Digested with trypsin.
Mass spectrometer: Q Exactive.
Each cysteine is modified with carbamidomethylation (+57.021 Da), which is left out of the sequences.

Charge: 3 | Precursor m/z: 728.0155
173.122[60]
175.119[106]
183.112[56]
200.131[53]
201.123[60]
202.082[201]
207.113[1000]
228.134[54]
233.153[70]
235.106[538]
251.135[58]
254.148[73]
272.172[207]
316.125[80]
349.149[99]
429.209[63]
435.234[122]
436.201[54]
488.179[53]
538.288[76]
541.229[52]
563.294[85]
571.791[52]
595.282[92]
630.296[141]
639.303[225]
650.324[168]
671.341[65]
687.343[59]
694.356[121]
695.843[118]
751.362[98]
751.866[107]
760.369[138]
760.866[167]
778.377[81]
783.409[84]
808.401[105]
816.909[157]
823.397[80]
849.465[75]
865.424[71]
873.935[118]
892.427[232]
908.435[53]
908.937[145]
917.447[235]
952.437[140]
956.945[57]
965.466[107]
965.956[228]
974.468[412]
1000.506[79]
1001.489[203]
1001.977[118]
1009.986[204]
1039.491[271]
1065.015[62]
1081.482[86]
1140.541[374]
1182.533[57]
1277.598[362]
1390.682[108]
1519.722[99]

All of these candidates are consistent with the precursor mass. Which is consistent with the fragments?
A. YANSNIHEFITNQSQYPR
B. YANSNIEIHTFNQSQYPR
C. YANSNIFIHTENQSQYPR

B
Matched fragment ions of the b and y series: 17 for A, 22 for B and 17 for C.

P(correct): 0.99
Marked peaks:
207.113,a2
235.106,b2
974.468,y16++
1140.541,y9
1277.598,y10
1039.491,y8
917.447,y15++
892.427,y7
965.956,y16-NH3++
639.303,y10++
272.172,y2
1009.986,y17++
202.082,internal-NS
650.324,y5
760.866,y12++ 13C
816.909,y13++
908.937,y15-NH3++
630.296,y10-H2O++
760.369,y12++
435.234,y3
695.843,y11++
873.935,y14++
1390.682,y11
751.866,y12-H2O++ 13C
965.466,y16-H2O++
175.119,y1
808.401,y13-NH3++
349.149,b3
1519.722,y12
751.362,y12-H2O++
563.294,y4
778.377,y6
316.125,internal-NSN
865.424,y14-NH3++
429.209,internal-NSNI
228.134,internal-NI
908.435,y15-H2O++